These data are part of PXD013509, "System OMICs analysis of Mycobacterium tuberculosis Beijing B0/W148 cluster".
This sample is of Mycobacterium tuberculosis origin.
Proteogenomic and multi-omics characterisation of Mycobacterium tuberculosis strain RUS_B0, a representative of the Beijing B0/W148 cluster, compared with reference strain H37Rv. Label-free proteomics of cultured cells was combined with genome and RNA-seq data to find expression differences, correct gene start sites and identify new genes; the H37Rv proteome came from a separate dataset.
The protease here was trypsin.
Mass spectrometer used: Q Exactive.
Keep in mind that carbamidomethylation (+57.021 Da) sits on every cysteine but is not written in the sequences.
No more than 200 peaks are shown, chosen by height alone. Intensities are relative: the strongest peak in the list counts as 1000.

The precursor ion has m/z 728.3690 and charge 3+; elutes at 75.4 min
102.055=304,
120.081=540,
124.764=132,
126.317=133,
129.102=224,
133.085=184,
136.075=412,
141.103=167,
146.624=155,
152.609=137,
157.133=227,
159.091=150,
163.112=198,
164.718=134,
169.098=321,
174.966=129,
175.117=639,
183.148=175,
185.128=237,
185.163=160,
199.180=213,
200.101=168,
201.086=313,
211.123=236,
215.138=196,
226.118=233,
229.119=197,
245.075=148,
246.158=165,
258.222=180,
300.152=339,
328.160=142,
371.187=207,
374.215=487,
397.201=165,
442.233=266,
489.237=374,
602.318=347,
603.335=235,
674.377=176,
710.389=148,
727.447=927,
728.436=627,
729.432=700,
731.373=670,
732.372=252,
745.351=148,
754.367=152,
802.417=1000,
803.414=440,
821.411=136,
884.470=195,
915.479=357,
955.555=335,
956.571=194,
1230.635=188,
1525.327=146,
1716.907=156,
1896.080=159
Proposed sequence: ADLAAAQQALDEALAEIDQAR (high)
Elemental formula: C91H151N27O35; Monoisotopic mass: 2182.0866 Da; Precursor error: -0.6 ppm; Matched intensity: 36%; Backbone bonds with an ion: 11 of 20; From protein: Uncharacterized protein Rv2229c (Rv2229c, P9WLH3); Location: 143-163; Measured neutral mass: 2182.085 Da
Peak identities:
802.42,y7
731.37,y6
175.12,y1
374.22,y3
803.41,y7 M+1
489.24,y4
915.48,y8
602.32,y5
300.15,b3
102.06,imm. E
442.23,b5
732.37,y6 M+1
371.19,b4
246.16,y2
328.16,AQQ internal